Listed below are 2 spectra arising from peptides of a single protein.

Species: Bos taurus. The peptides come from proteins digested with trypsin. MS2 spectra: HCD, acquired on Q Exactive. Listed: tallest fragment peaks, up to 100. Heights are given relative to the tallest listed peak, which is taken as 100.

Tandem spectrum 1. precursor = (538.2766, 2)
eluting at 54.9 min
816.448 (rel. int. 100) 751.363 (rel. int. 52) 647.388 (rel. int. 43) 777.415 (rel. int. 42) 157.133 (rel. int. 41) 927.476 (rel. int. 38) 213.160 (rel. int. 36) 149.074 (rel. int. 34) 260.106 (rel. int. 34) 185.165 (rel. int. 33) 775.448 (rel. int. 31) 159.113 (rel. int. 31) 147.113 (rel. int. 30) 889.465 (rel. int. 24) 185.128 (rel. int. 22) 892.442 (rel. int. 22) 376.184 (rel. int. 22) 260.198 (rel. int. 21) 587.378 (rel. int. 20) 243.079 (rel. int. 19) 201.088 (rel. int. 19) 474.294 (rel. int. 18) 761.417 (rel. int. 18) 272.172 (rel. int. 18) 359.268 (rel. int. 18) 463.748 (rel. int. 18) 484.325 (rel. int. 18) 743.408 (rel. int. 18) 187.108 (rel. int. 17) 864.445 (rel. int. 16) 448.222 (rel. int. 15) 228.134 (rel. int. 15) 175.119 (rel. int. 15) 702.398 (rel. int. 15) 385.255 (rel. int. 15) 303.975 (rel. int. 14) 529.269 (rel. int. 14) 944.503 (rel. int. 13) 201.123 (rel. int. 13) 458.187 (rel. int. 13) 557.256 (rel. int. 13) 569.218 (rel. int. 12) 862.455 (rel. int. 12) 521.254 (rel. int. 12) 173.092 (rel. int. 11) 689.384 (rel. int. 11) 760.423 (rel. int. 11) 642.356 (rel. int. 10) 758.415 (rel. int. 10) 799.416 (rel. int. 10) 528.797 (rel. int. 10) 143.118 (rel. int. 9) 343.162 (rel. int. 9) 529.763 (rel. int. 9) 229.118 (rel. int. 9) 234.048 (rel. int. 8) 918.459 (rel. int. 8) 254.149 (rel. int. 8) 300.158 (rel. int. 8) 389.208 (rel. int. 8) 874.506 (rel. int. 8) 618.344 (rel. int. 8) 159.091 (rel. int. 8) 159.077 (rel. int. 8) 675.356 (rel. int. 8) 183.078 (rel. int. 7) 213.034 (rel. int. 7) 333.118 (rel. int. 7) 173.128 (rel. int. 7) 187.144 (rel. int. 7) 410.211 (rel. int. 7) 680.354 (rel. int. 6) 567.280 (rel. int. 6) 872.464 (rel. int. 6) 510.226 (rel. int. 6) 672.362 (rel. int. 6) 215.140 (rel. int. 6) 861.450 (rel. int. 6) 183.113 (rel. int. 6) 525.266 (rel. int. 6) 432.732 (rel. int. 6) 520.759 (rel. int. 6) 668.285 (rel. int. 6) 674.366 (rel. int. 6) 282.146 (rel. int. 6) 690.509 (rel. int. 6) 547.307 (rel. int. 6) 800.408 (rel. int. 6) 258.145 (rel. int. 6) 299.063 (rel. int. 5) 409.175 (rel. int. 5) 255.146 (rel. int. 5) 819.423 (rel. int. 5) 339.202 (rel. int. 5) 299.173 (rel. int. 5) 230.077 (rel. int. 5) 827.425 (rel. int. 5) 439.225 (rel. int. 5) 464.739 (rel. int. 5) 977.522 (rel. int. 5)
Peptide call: MQNDLDVLK
Est. probability: 99%
Fragment assignments:
y7	816.448
y8-NH3	927.476
b2	260.106
y1	147.113
y2	260.198
y5	587.378
b2-NH3	243.079
y4	474.294
y3	359.268
y8-H2O++	463.748
y6	702.398
prec-H2O++	529.269
y8	944.503
int. NDLD	458.187
y7-NH3	799.416
int. NDL	343.162
prec-NH3++	529.763

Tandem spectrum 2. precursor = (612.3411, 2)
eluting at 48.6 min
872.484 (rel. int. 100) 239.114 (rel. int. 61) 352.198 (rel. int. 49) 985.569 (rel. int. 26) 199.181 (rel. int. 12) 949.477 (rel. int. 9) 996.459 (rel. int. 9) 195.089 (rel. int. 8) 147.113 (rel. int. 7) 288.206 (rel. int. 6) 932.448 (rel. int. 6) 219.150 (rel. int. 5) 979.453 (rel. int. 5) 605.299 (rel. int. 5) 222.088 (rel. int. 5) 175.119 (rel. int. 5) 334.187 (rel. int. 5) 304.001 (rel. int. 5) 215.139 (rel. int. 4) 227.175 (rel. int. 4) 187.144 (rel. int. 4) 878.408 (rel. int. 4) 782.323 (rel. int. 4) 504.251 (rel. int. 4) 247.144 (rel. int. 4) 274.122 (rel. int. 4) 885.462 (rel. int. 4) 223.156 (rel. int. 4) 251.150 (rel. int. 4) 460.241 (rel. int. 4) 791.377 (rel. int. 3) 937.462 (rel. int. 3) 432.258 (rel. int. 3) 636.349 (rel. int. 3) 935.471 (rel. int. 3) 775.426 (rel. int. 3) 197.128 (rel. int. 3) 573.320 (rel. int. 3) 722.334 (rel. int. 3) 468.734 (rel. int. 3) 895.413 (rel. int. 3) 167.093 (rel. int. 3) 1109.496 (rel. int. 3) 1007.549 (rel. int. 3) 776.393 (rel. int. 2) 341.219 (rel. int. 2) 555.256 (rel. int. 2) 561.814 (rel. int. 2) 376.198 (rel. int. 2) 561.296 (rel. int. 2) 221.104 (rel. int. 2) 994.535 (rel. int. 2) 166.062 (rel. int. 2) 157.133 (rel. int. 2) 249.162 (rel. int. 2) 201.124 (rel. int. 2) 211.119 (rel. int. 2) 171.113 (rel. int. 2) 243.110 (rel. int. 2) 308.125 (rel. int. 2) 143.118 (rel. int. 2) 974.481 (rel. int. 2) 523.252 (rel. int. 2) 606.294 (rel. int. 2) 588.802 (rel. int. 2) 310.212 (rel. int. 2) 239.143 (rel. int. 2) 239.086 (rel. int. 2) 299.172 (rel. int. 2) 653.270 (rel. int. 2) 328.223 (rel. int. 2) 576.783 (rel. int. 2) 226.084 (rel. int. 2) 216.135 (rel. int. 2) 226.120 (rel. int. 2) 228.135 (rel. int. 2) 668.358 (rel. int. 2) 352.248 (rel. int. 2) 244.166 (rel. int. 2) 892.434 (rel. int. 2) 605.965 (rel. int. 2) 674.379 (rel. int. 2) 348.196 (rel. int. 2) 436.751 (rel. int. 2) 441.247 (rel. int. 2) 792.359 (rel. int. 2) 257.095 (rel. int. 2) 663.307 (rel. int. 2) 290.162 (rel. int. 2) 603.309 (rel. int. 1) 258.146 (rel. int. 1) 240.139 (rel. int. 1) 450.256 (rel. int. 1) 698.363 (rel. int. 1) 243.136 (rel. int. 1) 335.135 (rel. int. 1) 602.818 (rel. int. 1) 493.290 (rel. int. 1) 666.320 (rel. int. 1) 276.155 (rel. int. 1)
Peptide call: THLPTIESAVR
Est. probability: 99%
Fragment assignments:
y8	872.484
b2	239.114
b3	352.198
y9	985.569
y1	175.119
b3-H2O	334.187
int. TI	215.139
int. TI-CO	187.144
int. HL-CO	223.156
int. HL	251.150
y4	432.258
y7	775.426
int. TI-H2O	197.128
y10++	561.814
y5	561.296
b2-H2O	221.104
a2	211.119
int. AV	171.113
int. AV-CO	143.118
y6	674.379
y8++	436.751
int. SAV	258.146
int. IE	243.136
y9++	493.290

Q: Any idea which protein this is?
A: IKBKB interacting protein (IKBIP, A0AAA9RXF3).

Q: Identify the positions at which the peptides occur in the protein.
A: THLPTIESAVR (289-299), MQNDLDVLK (355-363).

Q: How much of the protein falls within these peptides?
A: Coverage: 20 of 395 residues, 5%.